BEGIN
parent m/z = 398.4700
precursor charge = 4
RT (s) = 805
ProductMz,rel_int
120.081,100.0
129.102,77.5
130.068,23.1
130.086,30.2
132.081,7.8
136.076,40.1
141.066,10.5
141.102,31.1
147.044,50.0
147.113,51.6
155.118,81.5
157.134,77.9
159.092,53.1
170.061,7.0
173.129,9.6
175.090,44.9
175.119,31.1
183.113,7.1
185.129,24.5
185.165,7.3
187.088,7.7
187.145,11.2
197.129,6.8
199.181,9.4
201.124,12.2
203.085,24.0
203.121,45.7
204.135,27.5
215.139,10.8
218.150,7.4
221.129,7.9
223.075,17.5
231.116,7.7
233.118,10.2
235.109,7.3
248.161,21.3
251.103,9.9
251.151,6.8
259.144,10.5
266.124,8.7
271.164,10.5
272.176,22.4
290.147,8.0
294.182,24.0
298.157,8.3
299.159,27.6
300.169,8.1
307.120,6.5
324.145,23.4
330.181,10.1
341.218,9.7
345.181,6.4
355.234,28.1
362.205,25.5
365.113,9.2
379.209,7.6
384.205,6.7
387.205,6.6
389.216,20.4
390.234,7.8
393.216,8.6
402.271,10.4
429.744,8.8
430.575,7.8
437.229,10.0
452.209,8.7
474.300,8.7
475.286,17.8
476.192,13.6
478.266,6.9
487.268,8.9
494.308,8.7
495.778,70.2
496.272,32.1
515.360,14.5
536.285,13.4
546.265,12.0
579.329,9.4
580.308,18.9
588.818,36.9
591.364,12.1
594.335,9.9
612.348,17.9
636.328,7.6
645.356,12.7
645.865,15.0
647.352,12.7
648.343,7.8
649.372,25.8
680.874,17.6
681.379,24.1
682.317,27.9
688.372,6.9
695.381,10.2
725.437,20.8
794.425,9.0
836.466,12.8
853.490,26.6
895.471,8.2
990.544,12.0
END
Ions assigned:
y1 +K 147.113
y2 +T 248.161
y3 +N 362.205
y4 +I 475.286
y5 +H 612.348
y6 +L 725.437
y7 +Q 853.490
y8 +H 990.544
y8 2+ 495.778
y9 2+ +W 588.818
y10 2+ +L 645.356
y10 3+ 430.575
y11 2+ +A 680.874
b2 +VM 231.116
y1-H2O 129.102
y1-NH3 130.086
y3-NH3 345.181
y5-H2O 594.335
y7-NH3 836.466
y8-NH3 2+ 487.268
y9-NH3 2+ 580.308
a2 203.121
internal HQL 379.209
internal LWH 437.229
imm W 159.092
y11 2+ 13C 681.379
Peptide candidates:
1. VMALWHQLHINTK	99%
Modified residues: none
Chemical formula: C73H115N21O17S
Error: +0.5 ppm
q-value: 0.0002
Observed mass: 1589.851 Da

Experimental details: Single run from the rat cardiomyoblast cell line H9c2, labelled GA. Sample conditions: strain: H9c2. Digestion enzyme: trypsin. The technique used to fragment the peptides was HCD.